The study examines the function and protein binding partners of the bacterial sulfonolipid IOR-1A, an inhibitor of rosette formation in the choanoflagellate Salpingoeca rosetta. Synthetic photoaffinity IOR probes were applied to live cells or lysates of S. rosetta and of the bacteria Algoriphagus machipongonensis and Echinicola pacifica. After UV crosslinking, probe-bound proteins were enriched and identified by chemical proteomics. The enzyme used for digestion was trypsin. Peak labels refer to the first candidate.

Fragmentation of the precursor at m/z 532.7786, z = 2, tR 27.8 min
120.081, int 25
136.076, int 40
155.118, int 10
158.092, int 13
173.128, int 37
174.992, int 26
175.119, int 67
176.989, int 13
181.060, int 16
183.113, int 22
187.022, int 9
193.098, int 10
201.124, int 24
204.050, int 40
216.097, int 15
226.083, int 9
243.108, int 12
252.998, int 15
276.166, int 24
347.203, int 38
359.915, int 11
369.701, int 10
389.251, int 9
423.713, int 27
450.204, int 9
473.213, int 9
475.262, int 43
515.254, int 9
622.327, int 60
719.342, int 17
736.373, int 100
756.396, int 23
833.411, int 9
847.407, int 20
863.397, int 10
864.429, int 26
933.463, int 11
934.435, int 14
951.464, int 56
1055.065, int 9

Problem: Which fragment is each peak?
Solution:
120.081 immonium F
158.092 y1-NH3
173.128 a2
175.119 y1
183.113 b2-H2O
201.124 b2
216.097 SQ internal
243.108 QN internal
276.166 y2
347.203 y3
423.713 y7-H2O^2+
475.262 y4
622.327 y5
719.342 y6-NH3
736.373 y6
847.407 y7-NH3
864.429 y7
933.463 y8-H2O
934.435 y8-NH3
951.464 y8

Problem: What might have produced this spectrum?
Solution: LSQNFQATR 0.99

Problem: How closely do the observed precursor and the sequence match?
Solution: The error is +1.5 ppm relative to the theoretical m/z of 532.7778.

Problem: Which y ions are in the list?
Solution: y1, y2, y3, y4, y5, y6, y7 and y8.

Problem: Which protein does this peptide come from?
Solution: Myosin-VIIa (PTSG_01118, F2U0V3, Salpingoeca rosetta), residues 809 to 817.